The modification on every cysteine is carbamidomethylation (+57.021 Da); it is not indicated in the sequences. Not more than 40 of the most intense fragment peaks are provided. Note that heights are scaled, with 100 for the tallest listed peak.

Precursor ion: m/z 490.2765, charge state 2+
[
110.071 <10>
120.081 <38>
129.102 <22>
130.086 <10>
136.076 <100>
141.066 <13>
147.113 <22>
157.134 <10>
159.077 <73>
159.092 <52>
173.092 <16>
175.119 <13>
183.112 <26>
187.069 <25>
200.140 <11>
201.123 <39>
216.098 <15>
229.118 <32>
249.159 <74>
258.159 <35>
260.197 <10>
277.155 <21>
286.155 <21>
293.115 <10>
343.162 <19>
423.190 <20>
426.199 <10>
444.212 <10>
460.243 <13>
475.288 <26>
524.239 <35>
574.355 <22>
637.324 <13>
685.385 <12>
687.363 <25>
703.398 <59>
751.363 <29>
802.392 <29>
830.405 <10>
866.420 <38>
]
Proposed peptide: LYEVSQLK
Match confidence: 99%
PTMs: none
Molecular formula: C45H74N10O14
Calculated mass: 978.5386 Da
Mass error: -0.2 ppm
Bond coverage: 5 of 7
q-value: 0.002
Specificity: one end was not made by the enzyme
Residues whose order the peaks leave open: L1-Y2, S5-Q6
Ions assigned:
[
110.071 <10> (?)
120.081 <38> (?)
129.102 <22> (y_1-H2O)
130.086 <10> (y_1-NH3)
136.076 <100> (imm Y)
141.066 <13> (?)
147.113 <22> (y_1)
157.134 <10> (?)
159.077 <73> (?)
159.092 <52> (?)
173.092 <16> (?)
175.119 <13> (?)
183.112 <26> (?)
187.069 <25> (?)
200.140 <11> (?)
201.123 <39> (?)
216.098 <15> (?)
229.118 <32> (?)
249.159 <74> (a_2)
258.159 <35> (?)
260.197 <10> (y_2)
277.155 <21> (b_2)
286.155 <21> (?)
293.115 <10> (?)
343.162 <19> (?)
423.190 <20> (?)
426.199 <10> (?)
444.212 <10> (int EVSQ)
460.243 <13> (?)
475.288 <26> (y_4)
524.239 <35> (?)
574.355 <22> (y_5)
637.324 <13> (?)
685.385 <12> (y_6-H2O)
687.363 <25> (?)
703.398 <59> (y_6)
751.363 <29> (?)
802.392 <29> (?)
830.405 <10> (?)
866.420 <38> (?)
]

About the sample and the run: Species: Homo sapiens. Experimental condition: material: laser-microdissected kidney biopsy tissue (FFPE); clinical group: idiopathic nephrotic syndrome. Digestion protease: trypsin. Measured on Orbitrap Exploris 480 (HCD).